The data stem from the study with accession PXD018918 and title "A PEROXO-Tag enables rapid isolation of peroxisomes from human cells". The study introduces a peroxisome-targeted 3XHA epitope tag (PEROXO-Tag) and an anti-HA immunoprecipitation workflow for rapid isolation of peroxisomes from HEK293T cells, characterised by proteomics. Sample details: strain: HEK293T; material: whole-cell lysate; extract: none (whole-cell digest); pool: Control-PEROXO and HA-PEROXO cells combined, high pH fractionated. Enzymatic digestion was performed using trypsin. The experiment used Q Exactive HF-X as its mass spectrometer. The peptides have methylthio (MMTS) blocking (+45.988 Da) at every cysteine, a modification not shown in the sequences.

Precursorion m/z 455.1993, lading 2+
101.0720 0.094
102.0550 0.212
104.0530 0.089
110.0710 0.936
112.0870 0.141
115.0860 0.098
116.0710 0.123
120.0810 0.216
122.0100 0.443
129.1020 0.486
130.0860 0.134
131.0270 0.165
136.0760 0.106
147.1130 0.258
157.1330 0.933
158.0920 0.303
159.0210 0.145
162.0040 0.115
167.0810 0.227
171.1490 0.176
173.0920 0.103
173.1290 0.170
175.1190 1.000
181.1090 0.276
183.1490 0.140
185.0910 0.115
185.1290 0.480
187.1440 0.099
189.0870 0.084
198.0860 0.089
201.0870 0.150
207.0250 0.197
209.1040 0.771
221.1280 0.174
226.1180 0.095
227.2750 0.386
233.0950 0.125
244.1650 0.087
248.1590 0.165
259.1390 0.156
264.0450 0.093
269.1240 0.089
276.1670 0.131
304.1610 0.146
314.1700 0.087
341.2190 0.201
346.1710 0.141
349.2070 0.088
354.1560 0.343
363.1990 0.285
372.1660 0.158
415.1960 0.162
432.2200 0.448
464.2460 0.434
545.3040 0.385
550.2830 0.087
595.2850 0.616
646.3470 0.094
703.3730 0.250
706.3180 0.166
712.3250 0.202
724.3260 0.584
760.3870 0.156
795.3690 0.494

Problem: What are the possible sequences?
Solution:
1) CGGTLQER (prob. 99%)

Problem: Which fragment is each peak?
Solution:
y1 175.1190
y2 304.1610
y3 432.2200
y4 545.3040
y5 646.3470
y6 703.3730
y7 760.3870
b2 207.0250
b3 264.0450
y1-NH3 158.0920
y3-NH3 415.1960
a1 122.0100
Imm-Q 101.0720
Imm-E 102.0550
Imm-R-NH3 112.0870

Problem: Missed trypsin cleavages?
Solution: No missed cleavages.

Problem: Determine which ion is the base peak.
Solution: m/z 175.1190: y1, the last residue (R), charge 1+.

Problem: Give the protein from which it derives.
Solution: Splicing regulator SDE2 (SDE2, Q6IQ49), residues 415 to 422.

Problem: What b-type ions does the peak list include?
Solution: b2 and b3.